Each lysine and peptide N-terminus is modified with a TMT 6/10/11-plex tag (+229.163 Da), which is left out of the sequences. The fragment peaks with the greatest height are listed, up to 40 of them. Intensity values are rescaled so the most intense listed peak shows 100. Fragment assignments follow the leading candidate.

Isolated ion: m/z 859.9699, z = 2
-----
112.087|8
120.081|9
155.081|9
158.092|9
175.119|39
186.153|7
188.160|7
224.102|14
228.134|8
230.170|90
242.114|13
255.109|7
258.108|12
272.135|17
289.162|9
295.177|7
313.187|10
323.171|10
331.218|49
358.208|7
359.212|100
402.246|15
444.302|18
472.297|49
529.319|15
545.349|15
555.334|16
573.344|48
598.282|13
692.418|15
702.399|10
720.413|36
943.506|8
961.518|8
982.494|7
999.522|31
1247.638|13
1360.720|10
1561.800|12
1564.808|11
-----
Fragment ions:
- Imm-R-NH3, 112.087
- Imm-F, 120.081
- internal PG, 155.081
- y1-NH3, 158.092
- y1, 175.119
- internal PGS-H2O, 224.102
- internal VQ, 228.134
- whole tag, 230.170
- internal PGS, 242.114
- internal QE, 258.108
- y2-NH3, 272.135
- y2, 289.162
- a1, 331.218
- b1, 359.212
- y3, 402.246
- a2, 444.302
- b2, 472.297
- a3, 545.349
- b3-H2O, 555.334
- b3, 573.344
- internal PGSVQE, 598.282
- a4, 692.418
- b4-H2O, 702.399
- b4, 720.413
- b7-H2O, 943.506
- b7, 961.518
- y9-NH3, 982.494
- y9, 999.522
- y11, 1247.638
- y12, 1360.720
Proposed sequence: ELTFPGSVQEINR
Conf.: firm
Elemental formula: C73[13C]4H124N19[15N]O24; Monoisotopic mass: 1717.9202 Da; Intensity explained: 88%; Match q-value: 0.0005; Protein: Convicilin (cvc, Q9M3X6); Species: Pisum sativum; Order taken from the database: P5-S7, V8-E10

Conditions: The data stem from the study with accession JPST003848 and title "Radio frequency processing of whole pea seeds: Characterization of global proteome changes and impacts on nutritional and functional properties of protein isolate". Source species: Lathyrus oleraceus subsp. oleraceus. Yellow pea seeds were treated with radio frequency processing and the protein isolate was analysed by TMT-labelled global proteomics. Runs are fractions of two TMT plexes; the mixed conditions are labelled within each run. The peptides come from proteins digested with trypsin. Spectra were acquired by HCD fragmentation; the instrument was Q Exactive.